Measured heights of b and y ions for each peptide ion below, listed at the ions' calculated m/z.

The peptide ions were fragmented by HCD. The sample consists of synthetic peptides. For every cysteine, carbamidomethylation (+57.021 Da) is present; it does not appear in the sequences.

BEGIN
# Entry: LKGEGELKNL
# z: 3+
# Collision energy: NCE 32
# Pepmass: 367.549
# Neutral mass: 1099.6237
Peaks
132.102 [0.688] = y1,
242.186 [1.000] = b2,
243.140 [0.182] = b5^2,
246.145 [0.412] = y2,
374.240 [0.999] = y3,
428.250 [0.126] = b4,
485.272 [0.335] = b5,
487.324 [0.299] = y4,
494.277 [0.158] = y9^2,
614.314 [0.688] = b6,
727.398 [0.161] = b7,
855.493 [0.116] = b8
END

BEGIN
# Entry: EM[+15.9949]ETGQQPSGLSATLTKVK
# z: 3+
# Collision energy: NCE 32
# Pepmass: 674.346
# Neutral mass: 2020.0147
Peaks
147.113 [0.264] = y1,
246.181 [0.119] = y2,
277.085 [0.190] = b2,
374.276 [0.098] = y3,
424.266 [0.102] = y8^2,
475.324 [0.251] = y4,
588.408 [0.155] = y5,
601.361 [1.000] = y12^2,
689.456 [0.354] = y6,
692.256 [0.104] = b6,
757.930 [0.085] = y15^2,
760.493 [0.339] = y7,
808.454 [0.144] = y16^2,
820.314 [0.262] = b7,
847.525 [0.824] = y8,
872.976 [0.111] = y17^2,
960.609 [0.169] = y9,
1017.630 [0.375] = y10,
1104.662 [0.327] = y11,
1201.715 [0.688] = y12
END

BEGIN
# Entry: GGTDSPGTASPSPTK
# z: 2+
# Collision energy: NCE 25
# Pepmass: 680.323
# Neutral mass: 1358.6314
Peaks
147.113 [0.032] = y1,
216.098 [0.067] = b3,
331.125 [0.078] = b4,
345.213 [0.083] = y3,
418.157 [0.343] = b5,
432.245 [0.021] = y4,
471.748 [0.271] = y10^2,
515.264 [0.118] = y11^2,
529.298 [0.151] = y5,
572.231 [0.014] = b7,
616.330 [0.173] = y6,
623.302 [0.022] = y13^2,
651.812 [0.018] = y14^2,
673.279 [0.038] = b8,
687.367 [0.098] = y7,
744.316 [0.057] = b9,
788.415 [0.053] = y8,
831.348 [0.052] = b10,
845.436 [0.112] = y9,
942.489 [1.000] = y10,
1015.433 [0.021] = b12,
1029.521 [0.163] = y11,
1144.548 [0.059] = y12
END

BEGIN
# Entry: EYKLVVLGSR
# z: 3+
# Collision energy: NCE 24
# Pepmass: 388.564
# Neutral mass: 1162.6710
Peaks
131.579 [0.001] = y2^2,
160.090 [0.005] = y3^2,
175.119 [0.069] = y1,
211.108 [0.001] = b3^2,
216.632 [0.130] = y4^2,
262.151 [0.046] = y2,
266.166 [0.020] = y5^2,
293.113 [0.004] = b2,
315.700 [0.001] = y6^2,
317.184 [0.005] = b5^2,
319.172 [1.000] = y3,
366.718 [0.002] = b6^2,
421.208 [0.020] = b3,
432.257 [0.961] = y4,
436.290 [0.015] = y8^2,
517.821 [0.004] = y9^2,
531.325 [0.179] = y5,
534.292 [0.051] = b4,
630.393 [0.011] = y6,
633.361 [0.166] = b5,
732.429 [0.078] = b6,
743.477 [0.007] = y7
END

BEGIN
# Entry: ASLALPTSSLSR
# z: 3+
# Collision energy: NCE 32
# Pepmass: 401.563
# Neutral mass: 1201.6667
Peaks
159.076 [0.427] = b2,
175.119 [0.205] = y1,
262.151 [0.096] = y2,
272.160 [0.691] = b3,
343.198 [0.420] = b4,
375.235 [0.469] = y3,
456.282 [0.233] = b5,
462.267 [0.690] = y4,
549.299 [1.000] = y5,
650.347 [0.372] = y6,
747.400 [0.381] = y7,
931.521 [0.053] = y9
END

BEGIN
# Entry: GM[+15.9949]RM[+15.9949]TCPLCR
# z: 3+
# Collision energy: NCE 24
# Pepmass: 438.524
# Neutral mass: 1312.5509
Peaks
175.119 [0.019] = y1,
205.064 [0.008] = b2,
254.604 [0.010] = b4^2,
273.147 [0.160] = y4^2,
305.128 [0.069] = b5^2,
335.150 [0.067] = y2,
361.165 [0.011] = b3,
385.143 [0.103] = b6^2,
433.669 [0.012] = b7^2,
448.234 [0.072] = y3,
490.212 [0.003] = b8^2,
508.201 [0.031] = b4,
545.286 [1.000] = y4,
555.254 [0.055] = y8^2,
609.248 [0.065] = b5,
705.317 [0.057] = y5,
769.279 [0.045] = b6,
806.365 [0.007] = y6
END

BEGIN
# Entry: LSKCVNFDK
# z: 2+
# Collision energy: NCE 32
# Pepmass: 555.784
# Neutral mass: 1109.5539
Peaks
147.113 [0.531] = y1,
201.123 [0.176] = b2,
262.140 [0.318] = y2,
409.208 [0.194] = y3,
455.726 [0.745] = y7^2,
489.249 [0.161] = b4,
499.242 [0.876] = y8^2,
523.251 [0.408] = y4,
588.317 [0.110] = b5,
622.320 [0.302] = y5,
702.360 [0.039] = b6,
782.350 [1.000] = y6,
849.429 [0.051] = b7,
910.445 [0.314] = y7,
964.456 [0.091] = b8,
997.477 [0.283] = y8
END

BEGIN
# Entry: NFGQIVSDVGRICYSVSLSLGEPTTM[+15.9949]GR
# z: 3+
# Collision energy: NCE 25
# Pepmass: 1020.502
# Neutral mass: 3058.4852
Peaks
175.119 [0.131] = y1,
262.119 [0.238] = b2,
319.140 [0.097] = b3,
447.199 [0.252] = b4,
560.283 [0.193] = b5,
659.351 [0.094] = b6,
678.324 [0.747] = y6,
805.393 [0.062] = b14^2,
807.367 [0.185] = y7,
848.909 [0.094] = b15^2,
864.388 [1.000] = y8,
898.443 [0.092] = b16^2,
960.479 [0.071] = b9,
977.472 [0.334] = y9,
1017.500 [0.073] = b10,
1064.504 [0.391] = y10,
1098.560 [0.064] = b20^2,
1173.601 [0.121] = b11,
1177.588 [0.122] = y11,
1191.592 [0.079] = b22^2,
1201.078 [0.154] = y22^2,
1250.612 [0.165] = y23^2,
1264.620 [0.270] = y12,
1286.685 [0.135] = b12,
1307.154 [0.068] = y24^2
END

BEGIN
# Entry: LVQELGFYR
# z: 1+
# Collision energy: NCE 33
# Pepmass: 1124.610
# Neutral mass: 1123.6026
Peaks
175.119 [0.806] = y1,
213.160 [0.131] = b2,
338.182 [0.143] = y2,
341.218 [0.478] = b3,
470.261 [0.615] = b4,
542.272 [0.225] = y4,
583.345 [0.107] = b5,
640.366 [0.213] = b6,
655.356 [1.000] = y5,
784.399 [0.119] = y6,
787.435 [0.165] = b7,
912.457 [0.082] = y7,
950.498 [0.073] = b8,
1011.526 [0.073] = y8
END